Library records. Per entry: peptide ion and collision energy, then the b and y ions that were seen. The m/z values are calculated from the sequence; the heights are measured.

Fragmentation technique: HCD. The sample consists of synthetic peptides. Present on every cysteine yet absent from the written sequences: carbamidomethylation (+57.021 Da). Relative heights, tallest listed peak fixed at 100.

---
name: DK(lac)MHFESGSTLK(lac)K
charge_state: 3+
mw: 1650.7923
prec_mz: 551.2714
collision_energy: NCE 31
productMz: [147.113, 224.099, 230.660, 281.184, 292.628, 316.150, 324.700, 347.229, 353.211, 366.163, 396.727, 430.684, 447.191, 460.313, 461.248, 474.200, 502.711, 534.782, 546.227, 561.361, 584.250, 603.312, 648.393, 653.293, 668.832, 705.414, 731.318, 753.351, 768.890, 792.446, 860.361, 921.489, 947.393, 1004.414, 1068.557, 1091.446, 1192.494, 1205.616]
height: [100, 3, 2, 12, 5, 73, 1, 82, 2, 6, 7, 15, 13, 60, 3, 10, 6, 6, 11, 48, 44, 23, 30, 1, 19, 35, 21, 7, 6, 48, 23, 23, 5, 8, 28, 4, 1, 1]
annotation: ["y1", "b3++", "y3++", "y4++", "b4++", "b2", "y5++", "y2", "y6++", "b5++", "y7++", "b6++", "b3", "y3", "y8++", "b7++", "b8++", "y9++", "b9++", "y4", "b4", "y10++", "y5", "b11++", "y11++", "y6", "b5", "b12++", "y12++", "y7", "b6", "y8", "b7", "b8", "y9", "b9", "b10", "y10"]

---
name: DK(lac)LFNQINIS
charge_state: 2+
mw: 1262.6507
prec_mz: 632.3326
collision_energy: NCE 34
productMz: [219.134, 316.150, 333.177, 345.676, 409.706, 429.234, 576.303, 690.346, 818.404, 931.488, 1045.531]
height: [24, 100, 4, 17, 6, 92, 29, 22, 87, 14, 4]
annotation: ["y2", "b2", "y3", "b5++", "b6++", "b3", "b4", "b5", "b6", "b7", "b8"]

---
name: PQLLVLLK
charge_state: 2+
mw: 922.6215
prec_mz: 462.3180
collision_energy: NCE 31
productMz: [147.113, 226.119, 260.197, 293.220, 339.203, 452.287, 472.349, 551.355, 585.433, 664.439, 698.517, 777.523, 826.576]
height: [100, 92, 40, 2, 44, 30, 16, 37, 14, 22, 78, 1, 43]
annotation: ["y1", "b2", "y2", "y5++", "b3", "b4", "y4", "b5", "y5", "b6", "y6", "b7", "y7"]

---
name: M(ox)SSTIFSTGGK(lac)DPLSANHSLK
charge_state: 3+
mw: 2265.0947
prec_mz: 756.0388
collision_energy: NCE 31
productMz: [147.113, 235.075, 260.197, 347.229, 423.154, 483.772, 484.288, 536.238, 598.331, 641.344, 669.368, 683.307, 756.400, 770.339, 792.405, 865.939, 869.484, 922.481, 960.444, 966.537, 973.005, 985.430, 1081.564, 1338.701, 1395.723, 1583.802]
height: [100, 6, 22, 2, 2, 4, 2, 1, 1, 1, 2, 1, 38, 1, 2, 2, 4, 2, 2, 12, 1, 1, 4, 1, 1, 1]
annotation: ["y1", "b2", "y2", "y3", "b4", "y9++", "y4", "b5", "y5", "y11++", "y6", "b6", "y7", "b7", "y15++", "y16++", "y8", "y17++", "b18++", "y9", "y18++", "b10", "y10", "y12", "y13", "y15"]

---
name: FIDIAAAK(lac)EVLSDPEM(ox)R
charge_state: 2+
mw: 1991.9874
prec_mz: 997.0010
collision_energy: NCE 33
productMz: [175.119, 261.160, 322.154, 376.187, 516.274, 548.250, 560.308, 631.345, 663.277, 723.380, 750.309, 809.411, 863.393, 962.461, 1091.504, 1291.620, 1362.657, 1433.694, 1504.731, 1617.815]
height: [29, 91, 9, 69, 4, 100, 10, 9, 10, 7, 23, 13, 26, 16, 25, 15, 16, 19, 12, 84]
annotation: ["y1", "b2", "y2", "b3", "b9++", "y4", "b5", "b6", "y5", "b13++", "y6", "y14++", "y7", "y8", "y9", "y10", "y11", "y12", "y13", "y14"]

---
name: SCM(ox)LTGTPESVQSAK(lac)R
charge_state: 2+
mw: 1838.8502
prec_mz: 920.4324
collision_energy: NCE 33
productMz: [175.119, 375.235, 446.272, 533.304, 537.283, 661.363, 666.259, 760.431, 847.463, 976.506, 1073.559, 1174.606, 1231.628, 1332.675, 1445.759]
height: [6, 4, 3, 8, 2, 9, 3, 4, 13, 3, 100, 11, 43, 33, 12]
annotation: ["y1", "y2", "y3", "y4", "y9++", "y5", "b6", "y6", "y7", "y8", "y9", "y10", "y11", "y12", "y13"]

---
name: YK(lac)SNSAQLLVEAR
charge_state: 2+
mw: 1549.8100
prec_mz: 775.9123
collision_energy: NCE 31
productMz: [175.119, 246.156, 362.169, 364.187, 375.199, 451.219, 474.267, 587.351, 652.294, 653.338, 694.381, 700.435, 723.331, 828.494, 851.389, 899.531, 964.473, 986.563, 1100.606, 1187.638, 1376.706]
height: [53, 29, 3, 34, 22, 9, 21, 15, 3, 2, 2, 16, 1, 13, 4, 15, 5, 12, 19, 100, 1]
annotation: ["y1", "y2", "b6++", "b2", "y3", "b3", "y4", "y5", "b5", "b11++", "y12++", "y6", "b6", "y7", "b7", "y8", "b8", "y9", "y10", "y11", "b12"]